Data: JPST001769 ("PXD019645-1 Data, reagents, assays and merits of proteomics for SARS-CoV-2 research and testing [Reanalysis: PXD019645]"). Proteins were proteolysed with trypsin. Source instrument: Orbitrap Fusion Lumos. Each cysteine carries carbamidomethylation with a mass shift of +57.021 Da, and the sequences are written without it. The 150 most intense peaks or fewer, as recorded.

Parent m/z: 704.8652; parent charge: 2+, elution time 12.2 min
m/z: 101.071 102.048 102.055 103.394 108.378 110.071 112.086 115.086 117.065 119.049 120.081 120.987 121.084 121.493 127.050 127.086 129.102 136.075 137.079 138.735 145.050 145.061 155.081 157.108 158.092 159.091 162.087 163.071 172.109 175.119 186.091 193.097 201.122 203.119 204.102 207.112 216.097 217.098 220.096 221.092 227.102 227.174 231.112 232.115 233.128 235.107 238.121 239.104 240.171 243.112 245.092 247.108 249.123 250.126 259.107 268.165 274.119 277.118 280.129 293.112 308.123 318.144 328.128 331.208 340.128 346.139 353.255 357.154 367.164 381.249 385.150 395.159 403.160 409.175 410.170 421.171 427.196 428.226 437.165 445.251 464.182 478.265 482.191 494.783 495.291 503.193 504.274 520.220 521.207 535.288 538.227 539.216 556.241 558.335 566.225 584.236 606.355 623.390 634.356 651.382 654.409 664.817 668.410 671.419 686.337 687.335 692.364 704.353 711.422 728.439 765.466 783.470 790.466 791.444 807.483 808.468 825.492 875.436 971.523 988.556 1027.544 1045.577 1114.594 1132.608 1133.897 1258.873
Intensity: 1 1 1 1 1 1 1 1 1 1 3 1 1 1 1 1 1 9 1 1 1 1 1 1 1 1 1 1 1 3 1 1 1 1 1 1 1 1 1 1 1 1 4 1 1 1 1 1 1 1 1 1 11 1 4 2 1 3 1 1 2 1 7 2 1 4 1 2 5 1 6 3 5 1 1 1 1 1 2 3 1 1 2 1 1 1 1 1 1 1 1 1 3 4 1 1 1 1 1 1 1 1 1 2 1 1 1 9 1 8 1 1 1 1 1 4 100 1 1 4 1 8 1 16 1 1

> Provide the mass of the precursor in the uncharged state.
1407.716 Da, where the mass equals 2 times (m/z − 1.00728).

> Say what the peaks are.
102.055 -> a1, 112.086 -> immonium R-NH3, 117.065 -> internal SG-CO, 120.081 -> immonium F, 121.084 -> immonium F 13C, 127.050 -> internal SG-H2O, 127.086 -> internal PG-CO, 136.075 -> immonium Y, 137.079 -> immonium Y 13C, 145.061 -> internal SG, 155.081 -> internal PG, 157.108 -> y1-H2O, 158.092 -> y1-NH3, 175.119 -> y1, 193.097 -> internal GY-CO, 207.112 -> internal FS-CO, 217.098 -> internal FS-H2O, 221.092 -> internal GY, 227.174 -> internal LL, 235.107 -> internal FS, 249.123 -> a2, 250.126 -> a2 13C, 259.107 -> b2-H2O, 268.165 -> internal PGL, 277.118 -> b2, 308.123 -> internal SGY, 318.144 -> internal GYP, 331.208 -> y3, 346.139 -> b3-H2O, 381.249 -> internal PGLL, 403.160 -> b4-H2O, 421.171 -> b4, 428.226 -> y4-NH3, 445.251 -> y4, 494.783 -> y9(2+), 495.291 -> internal PGLLN, 556.241 -> a5, 558.335 -> y5, 566.225 -> b5-H2O, 584.236 -> b5, 671.419 -> y6, 728.439 -> y7, 808.468 -> y8-NH3, 825.492 -> y8, 971.523 -> y9-NH3, 988.556 -> y9, 1045.577 -> y10, 1114.594 -> y11-H2O, 1132.608 -> y11

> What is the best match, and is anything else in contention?
EFSGYPGLLNGVR
Assignment confidence: very high, 99%
Runners-up: n/a